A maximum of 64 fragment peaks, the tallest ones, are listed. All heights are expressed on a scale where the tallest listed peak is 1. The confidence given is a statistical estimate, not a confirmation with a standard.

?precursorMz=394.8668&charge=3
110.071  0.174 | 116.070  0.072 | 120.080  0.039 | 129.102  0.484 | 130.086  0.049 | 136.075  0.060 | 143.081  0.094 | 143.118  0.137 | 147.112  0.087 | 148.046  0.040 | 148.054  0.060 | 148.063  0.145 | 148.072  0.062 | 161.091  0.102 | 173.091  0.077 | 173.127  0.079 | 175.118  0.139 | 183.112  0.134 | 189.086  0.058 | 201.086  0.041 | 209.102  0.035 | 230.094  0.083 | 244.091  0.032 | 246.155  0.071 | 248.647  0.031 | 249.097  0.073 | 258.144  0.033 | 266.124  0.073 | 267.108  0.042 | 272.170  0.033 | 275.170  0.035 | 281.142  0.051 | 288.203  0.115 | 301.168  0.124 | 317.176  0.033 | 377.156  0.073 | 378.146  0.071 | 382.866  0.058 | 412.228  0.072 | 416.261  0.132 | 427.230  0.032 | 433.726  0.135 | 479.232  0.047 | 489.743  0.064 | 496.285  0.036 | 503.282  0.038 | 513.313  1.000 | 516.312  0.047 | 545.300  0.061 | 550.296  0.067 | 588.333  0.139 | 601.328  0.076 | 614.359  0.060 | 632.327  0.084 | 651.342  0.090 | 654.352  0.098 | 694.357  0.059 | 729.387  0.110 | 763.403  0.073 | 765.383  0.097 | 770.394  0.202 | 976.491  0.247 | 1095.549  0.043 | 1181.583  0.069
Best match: STQHDTPQLR
Match probability: 0.99
Monoisotopic mass: 1181.5789 Da | Mass error: -0.3 ppm | Matched intensity: 37% | Cleavages seen: 9 of 9 | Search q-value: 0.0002 | Precursor neutral mass: 1181.579 Da | Residues the ladder does not order: none
Annotation: y4 (513.31), y8-H2O (976.49), H immonium (110.07), y1 (175.12), y7++ (433.73), y3 (416.26), y2 (288.20), y6 (729.39), a2 (161.09), y5 (614.36), b2 (189.09), y9 (1095.55), y4-NH3 (496.29), y4-NH3++ (248.65)

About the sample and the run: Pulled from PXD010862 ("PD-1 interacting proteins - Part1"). The sample originates from Mus musculus. Short-term expanded CD4+ T cells were lysed in n-dodecyl-β-maltoside buffer. Affinity purification was on Strep-Tactin beads with D-biotin elution, then tryptic digestion. Analysis was on an Orbitrap Fusion Lumos using DDA HCD for the spectral library and SWATH-MS for quantification. Sample conditions: material: CD4+ effector T cells; extract: Strep-Tactin affinity purification of PD-1 complexes. The digestion used trypsin. Acquisition was done on Orbitrap Fusion Lumos. Where isotope peaks gave a fragment's charge, it was converted to its singly charged m/z.